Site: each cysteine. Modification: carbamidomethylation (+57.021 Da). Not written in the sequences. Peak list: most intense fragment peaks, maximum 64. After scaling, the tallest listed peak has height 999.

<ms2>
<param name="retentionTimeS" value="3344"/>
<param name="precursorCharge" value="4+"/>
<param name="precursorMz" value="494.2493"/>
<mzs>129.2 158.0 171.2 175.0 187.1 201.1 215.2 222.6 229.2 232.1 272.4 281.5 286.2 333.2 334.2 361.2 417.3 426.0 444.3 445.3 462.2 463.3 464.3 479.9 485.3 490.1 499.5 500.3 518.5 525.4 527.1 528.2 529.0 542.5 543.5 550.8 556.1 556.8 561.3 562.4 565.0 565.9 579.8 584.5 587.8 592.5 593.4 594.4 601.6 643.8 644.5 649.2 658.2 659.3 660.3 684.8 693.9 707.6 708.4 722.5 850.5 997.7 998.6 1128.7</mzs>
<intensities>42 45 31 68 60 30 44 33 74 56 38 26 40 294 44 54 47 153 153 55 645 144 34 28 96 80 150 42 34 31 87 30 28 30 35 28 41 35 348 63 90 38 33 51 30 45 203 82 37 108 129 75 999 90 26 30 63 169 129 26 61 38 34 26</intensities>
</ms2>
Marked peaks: 658.2 is b12++; 462.2 is y4; 561.3 is y5; 333.2 is y3; 593.4 is b11++; 707.6 is b13++; 444.3 is y4-H2O; 426.0 is b8++; 499.5 is b9++; 463.3 is y4 13C; 565.0 is b10++; 527.1 is b5; 175.0 is y1; 562.4 is y5 13C; 850.5 is b8; 232.1 is y2; 997.7 is b9; 528.2 is b5 13C; 1128.7 is b10
Putative peptide: KGDILGHEFMGEVVETGR (99%)
Modifications: none
Chemical formula: C85H136N24O28S
Calculated mass: 1972.9677 Da
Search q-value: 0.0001
Measured neutral mass: 1972.968 Da
Order not fixed by the main ion series: K1-L5, G6-E8

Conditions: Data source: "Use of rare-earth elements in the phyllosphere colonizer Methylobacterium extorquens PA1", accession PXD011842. The sample comes from Methylorubrum extorquens PA1. Sample details: strain: PA1; material: bacterial cells; setting: in planta (Arabidopsis thaliana phyllosphere). The digesting enzyme was trypsin. MS/MS on Orbitrap Fusion, fragmentation by HCD. Low-resolution MS/MS; allow 0.5 m/z on fragment masses.